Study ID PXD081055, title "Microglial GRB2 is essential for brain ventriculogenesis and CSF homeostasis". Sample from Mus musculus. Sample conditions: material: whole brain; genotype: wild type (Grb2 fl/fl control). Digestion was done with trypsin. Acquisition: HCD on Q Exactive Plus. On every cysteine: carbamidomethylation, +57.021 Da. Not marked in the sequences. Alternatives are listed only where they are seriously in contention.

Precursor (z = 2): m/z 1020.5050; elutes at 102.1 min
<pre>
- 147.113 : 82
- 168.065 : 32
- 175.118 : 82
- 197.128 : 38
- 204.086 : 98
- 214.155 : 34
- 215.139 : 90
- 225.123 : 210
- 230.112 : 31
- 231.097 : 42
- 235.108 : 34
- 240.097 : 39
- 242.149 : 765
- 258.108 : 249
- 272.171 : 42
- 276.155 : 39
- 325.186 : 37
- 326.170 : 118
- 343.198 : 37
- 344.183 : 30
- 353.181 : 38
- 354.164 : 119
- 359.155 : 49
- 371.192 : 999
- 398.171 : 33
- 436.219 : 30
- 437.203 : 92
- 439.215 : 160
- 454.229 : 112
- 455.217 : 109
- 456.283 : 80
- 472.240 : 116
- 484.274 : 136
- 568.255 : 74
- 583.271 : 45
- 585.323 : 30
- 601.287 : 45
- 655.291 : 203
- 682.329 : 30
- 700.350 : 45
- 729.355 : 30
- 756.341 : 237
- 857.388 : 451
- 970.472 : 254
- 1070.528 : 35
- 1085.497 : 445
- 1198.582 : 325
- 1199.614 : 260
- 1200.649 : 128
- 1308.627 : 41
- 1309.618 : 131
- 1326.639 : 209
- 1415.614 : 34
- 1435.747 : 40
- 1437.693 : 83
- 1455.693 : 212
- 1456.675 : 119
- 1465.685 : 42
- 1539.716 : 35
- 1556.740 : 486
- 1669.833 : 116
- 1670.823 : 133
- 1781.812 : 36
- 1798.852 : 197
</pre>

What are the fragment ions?
y1 (147.113); internal IT-H2O (197.128); a2 (214.155); internal IT (215.139); b2-NH3 (225.123); internal QE-CO (230.112); internal TE (231.097); internal QE-H2O (240.097); b2 (242.149); internal QE (258.108); y2 (276.155); internal EIT-H2O (326.170); a3 (343.198); internal EIT (344.183); b3-H2O (353.181); b3-NH3 (354.164); internal TEQ (359.155); b3 (371.192); y3 (439.215); a4 (456.283); internal QEIT (472.240); b4 (484.274); y4 (568.255); b5 (585.323); y5 (655.291); y6 (756.341); y7 (857.388); y8 (970.472); b9 (1070.528); y9 (1085.497); y10 (1198.582); y11-H2O (1308.627); y11-NH3 (1309.618); y11 (1326.639); y12 (1455.693); y13-NH3 (1539.716); y13 (1556.740); y15-NH3 (1781.812); y15 (1798.852)

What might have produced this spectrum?
1. IQEITEQLDITTSEYEK - firm

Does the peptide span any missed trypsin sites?
Missed sites: 0.

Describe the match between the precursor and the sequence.
theoretical_mz=1020.5046; error=+0.4 ppm.

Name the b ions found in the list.
b2, b3, b4, b5 and b9.